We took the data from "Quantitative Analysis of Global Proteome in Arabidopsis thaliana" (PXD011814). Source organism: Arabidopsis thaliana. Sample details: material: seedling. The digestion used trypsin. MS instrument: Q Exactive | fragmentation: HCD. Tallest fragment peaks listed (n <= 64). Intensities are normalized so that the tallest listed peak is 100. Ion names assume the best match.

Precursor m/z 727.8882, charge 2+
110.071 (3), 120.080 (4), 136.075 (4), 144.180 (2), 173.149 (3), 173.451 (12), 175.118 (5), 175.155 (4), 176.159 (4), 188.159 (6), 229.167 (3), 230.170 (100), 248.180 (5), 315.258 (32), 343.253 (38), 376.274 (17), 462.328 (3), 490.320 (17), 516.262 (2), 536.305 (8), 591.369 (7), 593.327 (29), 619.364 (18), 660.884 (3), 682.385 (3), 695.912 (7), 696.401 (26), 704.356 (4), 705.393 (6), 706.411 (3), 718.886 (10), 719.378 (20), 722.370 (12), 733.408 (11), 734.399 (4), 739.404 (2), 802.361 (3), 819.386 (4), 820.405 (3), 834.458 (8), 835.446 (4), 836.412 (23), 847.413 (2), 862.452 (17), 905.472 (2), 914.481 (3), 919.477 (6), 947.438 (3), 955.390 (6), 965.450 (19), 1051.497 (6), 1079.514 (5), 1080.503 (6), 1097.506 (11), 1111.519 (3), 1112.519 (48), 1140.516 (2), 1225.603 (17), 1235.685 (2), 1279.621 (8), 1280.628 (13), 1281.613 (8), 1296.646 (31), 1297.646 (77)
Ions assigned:
| m/z | ion |
|---|---|
| 376.274 | y1 +K(+229.16) |
| 536.305 | y2 +C(+57.02) |
| 593.327 | y3 +G |
| 722.370 | y4 +E |
| 836.412 | y5 +N |
| 965.450 | y6 +E |
| 1112.519 | y7 +F |
| 343.253 | b1 +(+229.16)-I |
| 490.320 | b2 +F |
| 619.364 | b3 +E |
| 733.408 | b4 +N |
| 862.452 | b5 +E |
| 919.477 | b6 +G |
| 1079.514 | b7 +C(+57.02) |
| 704.356 | y4-18 |
| 819.386 | y5-17 |
| 947.438 | y6-18 |
| 315.258 | a1 |
| 462.328 | a2 |
| 591.369 | a3 |
| 834.458 | a5 |
| 718.886 | precursor-18^2 |
| 719.378 | precursor-17^2 |
| 120.080 | imm(F) |
| 230.170 | whole tag |
Possible identities:
#1 (+229.16)-IFENEGC(+57.02)K(+229.16): 0.99
Mods: a TMT 6/10/11-plex tag on the N-terminus, carbamidomethylation on C7 and a TMT 6/10/11-plex tag on K8
Monoisotopic mass: 1453.7641 Da
Error: -1.5 ppm
Backbone bonds with an ion: 7 of 7
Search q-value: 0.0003